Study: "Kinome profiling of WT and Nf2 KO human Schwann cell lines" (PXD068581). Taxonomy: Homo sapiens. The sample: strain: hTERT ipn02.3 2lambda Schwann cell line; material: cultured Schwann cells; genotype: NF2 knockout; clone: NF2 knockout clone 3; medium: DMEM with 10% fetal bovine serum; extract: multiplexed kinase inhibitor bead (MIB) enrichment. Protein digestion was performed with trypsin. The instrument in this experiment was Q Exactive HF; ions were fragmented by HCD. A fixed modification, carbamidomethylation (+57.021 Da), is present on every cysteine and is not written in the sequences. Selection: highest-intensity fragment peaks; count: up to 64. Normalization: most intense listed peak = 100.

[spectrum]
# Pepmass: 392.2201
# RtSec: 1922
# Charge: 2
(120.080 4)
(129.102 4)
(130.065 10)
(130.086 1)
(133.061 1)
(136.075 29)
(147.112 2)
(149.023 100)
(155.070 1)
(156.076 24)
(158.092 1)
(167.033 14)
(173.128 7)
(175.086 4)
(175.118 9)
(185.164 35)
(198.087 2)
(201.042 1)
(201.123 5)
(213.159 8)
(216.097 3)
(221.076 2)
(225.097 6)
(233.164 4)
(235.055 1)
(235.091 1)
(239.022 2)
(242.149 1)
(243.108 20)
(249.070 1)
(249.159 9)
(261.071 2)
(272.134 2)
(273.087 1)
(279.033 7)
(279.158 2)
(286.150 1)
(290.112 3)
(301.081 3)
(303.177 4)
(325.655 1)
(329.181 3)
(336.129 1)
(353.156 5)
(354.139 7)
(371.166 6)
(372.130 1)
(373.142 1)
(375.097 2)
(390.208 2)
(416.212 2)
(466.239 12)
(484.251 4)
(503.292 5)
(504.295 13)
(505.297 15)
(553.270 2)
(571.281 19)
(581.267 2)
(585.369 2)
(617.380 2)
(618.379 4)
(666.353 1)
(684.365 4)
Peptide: VLSIQSH
Posterior probability: 99%
Formula: C34H58N10O11 | Monoisotopic mass: 782.4287 Da | Precursor error: -3.8 ppm | Intensity explained: 35% | Bonds covered: 6 of 6 | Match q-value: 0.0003 | Measured neutral mass: 782.426 Da | Order not fixed by the main ion series: none
Peak identities: {"185.164": "a2", "156.076": "y1", "243.108": "y2", "571.281": "y5", "466.239": "y4-H2O", "213.159": "b2", "354.139": "y3-NH3", "371.166": "y3", "225.097": "y2-H2O", "353.156": "y3-H2O", "684.365": "y6", "484.251": "y4", "329.181": "internal SIQ", "553.270": "y5-H2O", "416.212": "internal SIQS", "666.353": "y6-H2O"}